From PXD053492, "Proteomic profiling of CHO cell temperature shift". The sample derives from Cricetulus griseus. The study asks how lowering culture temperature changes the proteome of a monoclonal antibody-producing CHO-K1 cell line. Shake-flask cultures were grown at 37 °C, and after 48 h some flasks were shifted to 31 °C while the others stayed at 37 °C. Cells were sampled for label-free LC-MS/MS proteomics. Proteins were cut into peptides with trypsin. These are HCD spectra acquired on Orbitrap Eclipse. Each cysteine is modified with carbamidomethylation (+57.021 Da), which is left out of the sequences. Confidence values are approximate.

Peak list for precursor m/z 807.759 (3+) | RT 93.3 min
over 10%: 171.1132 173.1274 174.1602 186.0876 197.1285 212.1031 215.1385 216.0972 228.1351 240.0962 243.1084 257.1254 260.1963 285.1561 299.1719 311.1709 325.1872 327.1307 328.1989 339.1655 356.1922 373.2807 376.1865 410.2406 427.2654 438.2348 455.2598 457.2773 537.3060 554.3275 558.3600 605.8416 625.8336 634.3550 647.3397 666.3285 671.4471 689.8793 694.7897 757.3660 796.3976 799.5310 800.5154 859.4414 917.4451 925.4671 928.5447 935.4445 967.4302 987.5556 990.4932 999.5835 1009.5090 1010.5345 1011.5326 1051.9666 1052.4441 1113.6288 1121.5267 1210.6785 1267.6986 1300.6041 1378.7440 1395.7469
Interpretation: VANAVVQNTEQGPNAEQLGQLLK (99%)
Modified residues: none
Formula: C103H173N31O36
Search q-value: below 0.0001
Precursor neutral mass: 2420.255 Da
Stretches of unproven order: V1-A2, Q7-E10, E16-Q17, G19-Q20, L22-K23
Labelled peaks:
- y12, 1267.70
- b4, 356.19
- b5, 455.26
- y5, 558.36
- y11, 1210.68
- b3, 285.16
- y11++, 605.84
- y8, 928.54
- y6, 671.45
- y9, 999.58
- b2, 171.11
- b5-NH3, 438.23
- y10, 1113.63
- internal AN, 186.09
- y2, 260.20
- internal PN, 212.10
- y12++, 634.36
- b6, 554.33
- a5, 427.27
- y13-NH3, 1378.74
- y3, 373.28
- y17-H2O++, 925.47
- b6-NH3, 537.31
- internal NT, 216.10
- internal ANA, 257.13
- internal VQ, 228.14
- internal QLG, 299.17
- y13, 1395.75
- a4, 328.20
- y12-NH3++, 625.83
- internal QN, 243.11
- b4-NH3, 339.17